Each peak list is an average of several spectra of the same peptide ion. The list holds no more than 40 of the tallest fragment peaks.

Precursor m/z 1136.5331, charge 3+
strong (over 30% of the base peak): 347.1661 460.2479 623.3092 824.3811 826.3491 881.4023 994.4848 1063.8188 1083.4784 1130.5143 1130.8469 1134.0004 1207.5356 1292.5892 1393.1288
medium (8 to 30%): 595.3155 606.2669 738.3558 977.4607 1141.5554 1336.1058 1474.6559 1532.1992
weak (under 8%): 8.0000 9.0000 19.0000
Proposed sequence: AFQLYNSGIFTGTC(cam)GTALDHGVTAVGYGTEN(deam)GK
P(correct): 90%
Modified residues: carbamidomethylation on C14 and deamidation on N31; Share of listed intensity explained: 95%
Assignments: b3 = 347.17, b4 = 460.25, a5 = 595.32, y6 = 606.27, b5 = 623.31, b7 = 824.38, y8 = 826.35, b8 = 881.40, b9-17 = 977.46, b9 = 994.48, y31^3+ = 1063.82, y22^2+ = 1083.48, prec-18^3+ = 1130.51, prec-17^3+ = 1130.85, y23^2+ = 1134.00, b10 = 1141.56, y24^2+ = 1207.54, y26^2+ = 1292.59, y27^2+ = 1336.11, y28^2+ = 1393.13, y29^2+ = 1474.66

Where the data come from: Organism: Zea mays. The data were collected using CID fragmentation.